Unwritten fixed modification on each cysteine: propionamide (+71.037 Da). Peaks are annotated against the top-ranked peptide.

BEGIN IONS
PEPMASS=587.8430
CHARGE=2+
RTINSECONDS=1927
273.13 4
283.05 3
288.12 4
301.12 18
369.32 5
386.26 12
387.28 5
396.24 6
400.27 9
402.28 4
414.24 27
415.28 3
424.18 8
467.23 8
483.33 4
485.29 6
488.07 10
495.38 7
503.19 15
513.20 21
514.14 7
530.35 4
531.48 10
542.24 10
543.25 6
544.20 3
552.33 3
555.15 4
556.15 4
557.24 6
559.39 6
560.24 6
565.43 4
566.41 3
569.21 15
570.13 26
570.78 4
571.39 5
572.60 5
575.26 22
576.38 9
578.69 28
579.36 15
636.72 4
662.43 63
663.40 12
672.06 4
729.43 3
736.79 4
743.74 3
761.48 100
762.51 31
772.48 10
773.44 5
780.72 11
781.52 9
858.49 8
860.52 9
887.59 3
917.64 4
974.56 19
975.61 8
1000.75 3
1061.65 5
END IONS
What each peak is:
y2 +IR 288.12
y3 +V 387.28
y5 +ST 575.26
y6 +S 662.43
y7 +V 761.48
y8 +V 860.52
y9 +G 917.64
y10 +G 974.56
y10 2+ 488.07
y11 +S 1061.65
y11 2+ 531.48
b5 414.24
b6 +V 513.20
b10 887.59
y3-H2O 369.32
y5-H2O 557.24
b5-H2O 396.24
b6-H2O 495.38
a5 386.26
a6 485.29
precursor-H2O 2+ 578.69
b5 isotope 415.28
b6 isotope 514.14
y5 isotope 576.38
y6 isotope 663.40
y7 isotope 762.51
y10 isotope 975.61
Putative IDs:
1. ISGGVVSSTVIR: 99%
Modifications: none
Mass error: -0.2 ppm
Explained intensity: 63%
Cleavages seen: 9 of 11
Observed mass: 1173.671 Da
Order not fixed by the main ion series: S8-T9, I11-R12

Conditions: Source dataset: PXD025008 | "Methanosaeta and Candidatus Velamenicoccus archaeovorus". The sample: run type: fraction series; organism: Methanosaeta and Candidatus Velamenicoccus archaeovorus (enrichment culture); material: cells; medium: methanogenic medium with limonene as carbon source; fraction: gel slice 01. Enzyme: trypsin. The instrument was LTQ Orbitrap Velos, and the fragmentation method was CID. Fragment tolerance: 0.5 m/z.